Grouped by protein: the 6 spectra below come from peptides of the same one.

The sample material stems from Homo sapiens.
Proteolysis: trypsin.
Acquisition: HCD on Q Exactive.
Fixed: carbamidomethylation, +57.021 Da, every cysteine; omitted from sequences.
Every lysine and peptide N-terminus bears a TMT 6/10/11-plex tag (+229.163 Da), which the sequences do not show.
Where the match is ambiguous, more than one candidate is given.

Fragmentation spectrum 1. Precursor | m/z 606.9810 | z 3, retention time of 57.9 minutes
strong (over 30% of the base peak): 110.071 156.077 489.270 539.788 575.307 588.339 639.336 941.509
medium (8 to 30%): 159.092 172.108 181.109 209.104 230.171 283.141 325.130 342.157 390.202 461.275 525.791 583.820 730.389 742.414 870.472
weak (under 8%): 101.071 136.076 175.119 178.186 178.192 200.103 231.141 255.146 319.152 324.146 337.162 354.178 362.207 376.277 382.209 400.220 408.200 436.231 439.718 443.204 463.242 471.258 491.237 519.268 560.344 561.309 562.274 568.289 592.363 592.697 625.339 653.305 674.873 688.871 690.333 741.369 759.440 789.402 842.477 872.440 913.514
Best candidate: CVVPGQAHAQVTWH [firm]
Labelled peaks: 101.07 is Q immonium; 110.07 is H immonium; 156.08 is y1+; 159.09 is W immonium; 172.11 is internal QA-CO; 181.11 is internal AH-CO; 200.10 is internal QA; 209.10 is internal AH; 230.17 is tag ion; 283.14 is internal PGQ; 324.15 is y2-H2O+; 337.16 is internal QAH; 342.16 is y2+; 354.18 is internal PGQA; 362.21 is a1+; 382.21 is internal VPGQ; 390.20 is b1+; 400.22 is internal AQVT; 408.20 is internal QAHA; 436.23 is internal HAQV; 439.72 is y7++; 443.20 is y3+; 461.28 is a2+; 471.26 is b2-H2O+; 489.27 is b2+; 491.24 is internal PGQAH; 539.79 is b8++; 560.34 is a3+; 562.27 is internal PGQAHA; 575.31 is b9++; 588.34 is b3+; 639.34 is b10++; 653.31 is y5-NH3+; 688.87 is b11++; 730.39 is b12-H2O++; 741.37 is y6+; 742.41 is b5+; 842.48 is a6+; 870.47 is b6+; 913.51 is a7+; 941.51 is b7+

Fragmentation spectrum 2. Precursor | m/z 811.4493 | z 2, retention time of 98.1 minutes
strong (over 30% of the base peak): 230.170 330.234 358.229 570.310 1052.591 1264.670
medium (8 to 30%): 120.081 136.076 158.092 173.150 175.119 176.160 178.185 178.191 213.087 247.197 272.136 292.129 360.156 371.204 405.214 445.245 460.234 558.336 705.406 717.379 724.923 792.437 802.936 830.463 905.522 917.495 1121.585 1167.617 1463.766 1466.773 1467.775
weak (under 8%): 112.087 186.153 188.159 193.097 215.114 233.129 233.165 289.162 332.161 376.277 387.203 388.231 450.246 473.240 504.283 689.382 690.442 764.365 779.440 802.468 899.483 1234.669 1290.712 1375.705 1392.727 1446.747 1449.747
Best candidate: QPDFISFGLVGGR [firm]
Labelled peaks: 112.09 is R-NH3 immonium; 120.08 is F immonium; 158.09 is y1-NH3+; 175.12 is y1+; 213.09 is internal PD; 215.11 is y2-NH3+; 230.17 is tag ion; 272.14 is y3-NH3+; 289.16 is y3+; 292.13 is internal SFG; 330.23 is a1+; 358.23 is b1+; 360.16 is internal PDF; 371.20 is y4-NH3+; 388.23 is y4+; 405.21 is internal ISFG; 473.24 is internal PDFI; 558.34 is y6+; 570.31 is b3+; 689.38 is a4+; 705.41 is y7+; 717.38 is b4+; 792.44 is y8+; 802.47 is a5+; 802.94 is precursor-NH3++; 830.46 is b5+; 899.48 is b6-H2O+; 905.52 is y9+; 917.50 is b6+; 1052.59 is y10+; 1121.59 is b8+; 1167.62 is y11+; 1234.67 is b9+; 1264.67 is y12+

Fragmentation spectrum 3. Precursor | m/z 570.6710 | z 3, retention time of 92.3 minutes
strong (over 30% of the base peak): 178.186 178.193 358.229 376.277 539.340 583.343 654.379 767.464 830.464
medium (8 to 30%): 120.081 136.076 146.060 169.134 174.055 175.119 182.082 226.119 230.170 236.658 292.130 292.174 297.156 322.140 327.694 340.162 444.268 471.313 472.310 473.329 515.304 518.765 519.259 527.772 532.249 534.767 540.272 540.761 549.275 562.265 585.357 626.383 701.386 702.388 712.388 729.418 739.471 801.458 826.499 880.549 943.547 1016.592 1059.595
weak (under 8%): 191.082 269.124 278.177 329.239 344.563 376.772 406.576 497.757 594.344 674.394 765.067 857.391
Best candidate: QPQAIITW(kyn)YK [good]
Labelled peaks: 136.08 is Y immonium; 230.17 is tag ion; 297.16 is internal PQA; 358.23 is b1+; 376.28 is y1+; 539.34 is y2+; 583.34 is b3+; 626.38 is a4+; 654.38 is b4+; 712.39 is y3-NH3+; 729.42 is y3+; 739.47 is a5+; 767.46 is b5+; 830.46 is y4+; 880.55 is b6+; 943.55 is y5+

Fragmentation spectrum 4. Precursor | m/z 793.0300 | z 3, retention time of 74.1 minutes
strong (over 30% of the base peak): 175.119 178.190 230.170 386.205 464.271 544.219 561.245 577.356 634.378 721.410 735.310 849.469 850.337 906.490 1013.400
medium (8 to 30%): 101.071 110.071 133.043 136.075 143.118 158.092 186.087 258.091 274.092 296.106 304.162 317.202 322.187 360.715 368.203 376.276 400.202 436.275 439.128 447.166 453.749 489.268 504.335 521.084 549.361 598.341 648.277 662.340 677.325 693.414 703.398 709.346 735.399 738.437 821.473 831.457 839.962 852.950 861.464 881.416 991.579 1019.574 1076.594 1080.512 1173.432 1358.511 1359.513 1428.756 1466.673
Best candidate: SFLGSQGIGQCYDSSPCER [firm]
Labelled peaks: 101.07 is Q immonium; 133.04 is C(cam) immonium; 136.08 is Y immonium; 158.09 is y1-NH3+; 175.12 is y1+; 186.09 is internal QG; 230.17 is tag ion; 258.09 is internal PC; 304.16 is y2+; 317.20 is b1+; 386.21 is internal LGSQ; 436.28 is a2+; 439.13 is internal CYD; 447.17 is y3-NH3+; 464.27 is b2+; 544.22 is y4-NH3+; 549.36 is a3+; 561.25 is y4+; 577.36 is b3+; 634.38 is b4+; 648.28 is y5+; 693.41 is a5+; 703.40 is b5-H2O+; 721.41 is b5+; 735.31 is y6+; 821.47 is a6+; 831.46 is b6-H2O+; 849.47 is b6+; 850.34 is y7+; 906.49 is b7+; 991.58 is a8+; 1013.40 is y8+; 1019.57 is b8+; 1076.59 is b9+; 1173.43 is y9+; 1358.51 is y11+; 1359.51 is y11+ iso1

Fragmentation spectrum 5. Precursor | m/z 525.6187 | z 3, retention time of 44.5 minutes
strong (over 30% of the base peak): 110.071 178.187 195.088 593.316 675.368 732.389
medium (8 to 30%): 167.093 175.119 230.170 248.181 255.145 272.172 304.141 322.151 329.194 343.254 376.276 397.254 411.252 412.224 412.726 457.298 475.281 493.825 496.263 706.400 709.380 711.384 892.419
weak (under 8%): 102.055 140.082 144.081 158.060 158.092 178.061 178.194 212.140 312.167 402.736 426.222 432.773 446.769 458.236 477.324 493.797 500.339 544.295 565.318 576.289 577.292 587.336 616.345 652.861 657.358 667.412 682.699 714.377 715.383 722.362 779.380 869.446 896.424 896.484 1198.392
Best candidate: LNW(diox)GHIPSHPR [good]
Labelled peaks: 110.07 is H immonium; 158.09 is y1-NH3+; 167.09 is internal GH-CO; 175.12 is y1+; 195.09 is internal GH; 230.17 is tag ion; 255.15 is y2-NH3+; 272.17 is y2+; 304.14 is internal PSH-H2O; 322.15 is internal PSH; 343.25 is b1+; 426.22 is b5-H2O++; 457.30 is b2+; 496.26 is y4+; 576.29 is y5-NH3+; 593.32 is y5+; 657.36 is b3-H2O+; 675.37 is b3+; 706.40 is y6+; 714.38 is b4-H2O+; 732.39 is b4+; 869.45 is b5+

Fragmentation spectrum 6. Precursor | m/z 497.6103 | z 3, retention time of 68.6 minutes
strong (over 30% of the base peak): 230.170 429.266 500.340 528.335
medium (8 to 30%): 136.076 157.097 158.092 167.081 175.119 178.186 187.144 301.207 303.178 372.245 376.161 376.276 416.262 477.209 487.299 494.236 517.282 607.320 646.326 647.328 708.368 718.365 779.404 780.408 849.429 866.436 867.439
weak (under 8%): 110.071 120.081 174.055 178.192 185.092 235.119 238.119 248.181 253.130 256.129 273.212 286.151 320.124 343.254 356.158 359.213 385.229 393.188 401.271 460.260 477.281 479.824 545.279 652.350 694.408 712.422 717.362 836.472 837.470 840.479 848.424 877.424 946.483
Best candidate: AAGVPSATITW(diox)R [good]
Labelled peaks: 157.10 is internal GV; 158.09 is y1-NH3+; 167.08 is internal PS-H2O; 175.12 is y1+; 185.09 is internal PS; 230.17 is tag ion; 238.12 is internal PSA-H2O; 256.13 is internal PSA; 273.21 is a1+; 301.21 is b1+; 320.12 is internal TW(diox); 372.25 is b2+; 376.16 is y2-NH3+; 393.19 is y2+; 401.27 is a3+; 429.27 is b3+; 477.21 is y3-NH3+; 494.24 is y3+; 500.34 is a4+; 528.34 is b4+; 607.32 is y4+; 694.41 is b6-H2O+; 708.37 is y5+; 712.42 is b6+; 779.40 is y6+; 780.41 is y6+ iso1; 848.42 is y7-H2O+; 866.44 is y7+

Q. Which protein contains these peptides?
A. Basement membrane-specific heparan sulfate proteoglycan core protein (HSPG2, P98160).